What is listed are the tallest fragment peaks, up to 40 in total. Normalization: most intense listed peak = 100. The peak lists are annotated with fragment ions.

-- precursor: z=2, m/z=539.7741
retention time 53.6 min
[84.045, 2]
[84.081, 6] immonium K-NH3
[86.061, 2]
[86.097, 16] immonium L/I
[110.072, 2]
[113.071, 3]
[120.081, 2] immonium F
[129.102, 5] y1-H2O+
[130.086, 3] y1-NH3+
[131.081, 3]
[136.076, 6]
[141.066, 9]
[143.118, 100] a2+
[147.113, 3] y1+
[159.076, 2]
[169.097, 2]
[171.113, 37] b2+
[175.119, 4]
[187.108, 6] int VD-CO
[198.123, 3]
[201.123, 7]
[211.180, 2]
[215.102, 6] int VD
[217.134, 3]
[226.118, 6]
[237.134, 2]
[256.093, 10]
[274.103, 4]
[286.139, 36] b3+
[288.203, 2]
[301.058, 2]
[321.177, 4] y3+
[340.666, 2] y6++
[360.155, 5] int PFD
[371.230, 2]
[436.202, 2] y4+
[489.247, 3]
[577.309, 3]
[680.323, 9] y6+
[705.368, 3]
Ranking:
1) AVDLPFDSSK	0.99
Formula: C48H75N11O17 | Monoisotopic mass: 1077.5342 Da | Share of listed intensity explained: 74% | Bonds covered: 6 of 9 | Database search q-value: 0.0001 | Protein's organism: Priestia megaterium

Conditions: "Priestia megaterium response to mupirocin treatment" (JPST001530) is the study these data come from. Species sampled: Priestia megaterium NBRC 15308 = ATCC 14581. The sample: strain: NBRC 15308 (ATCC 14581). Cleavage enzyme: trypsin. These spectra were measured on Q Exactive.